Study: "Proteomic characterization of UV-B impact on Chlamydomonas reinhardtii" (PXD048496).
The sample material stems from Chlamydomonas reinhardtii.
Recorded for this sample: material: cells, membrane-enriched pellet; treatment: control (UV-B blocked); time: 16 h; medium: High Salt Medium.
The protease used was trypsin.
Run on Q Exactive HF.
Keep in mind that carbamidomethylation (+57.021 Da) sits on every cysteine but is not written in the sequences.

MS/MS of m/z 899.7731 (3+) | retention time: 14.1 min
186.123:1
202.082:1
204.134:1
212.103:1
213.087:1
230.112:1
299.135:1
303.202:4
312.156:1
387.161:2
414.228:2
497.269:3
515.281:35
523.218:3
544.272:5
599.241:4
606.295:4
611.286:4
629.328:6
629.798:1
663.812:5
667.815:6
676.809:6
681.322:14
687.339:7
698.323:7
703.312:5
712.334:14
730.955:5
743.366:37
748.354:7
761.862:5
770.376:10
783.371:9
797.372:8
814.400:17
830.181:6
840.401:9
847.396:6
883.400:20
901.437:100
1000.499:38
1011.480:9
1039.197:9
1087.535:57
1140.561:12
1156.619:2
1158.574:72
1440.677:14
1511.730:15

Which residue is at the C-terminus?
K, that is, lysine.

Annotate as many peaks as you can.
186.12 y2-H2O
202.08 internal SN
204.13 y2
212.10 b3-H2O
213.09 internal PD
230.11 b3
299.14 b4-H2O
303.20 y3
312.16 internal PDV
497.27 y5-H2O
515.28 y5
544.27 b6
611.29 b12-H2O++
629.33 y6
663.81 b13++
681.32 b7
712.33 b14-NH3++
743.37 y8
761.86 b15-NH3++
770.38 b15++
797.37 y9-NH3
814.40 y9
840.40 b17-H2O++
883.40 b9
901.44 y10
1000.50 y11
1011.48 b10
1087.54 y12
1140.56 b24++
1158.57 y13
1440.68 b14

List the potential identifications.
AASSQVHSDKDLSNVASVSAGGNPDVGK, probability 0.99

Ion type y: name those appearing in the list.
y2, y3, y5, y6, y8, y9, y10, y11, y12 and y13.

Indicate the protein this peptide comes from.
Uncharacterized protein (CHLRE_07g339150v5, A8ITH8), residues 164 to 191.

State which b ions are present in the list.
b3, b6, b7, b9, b10, b13, b14, b15 and b24.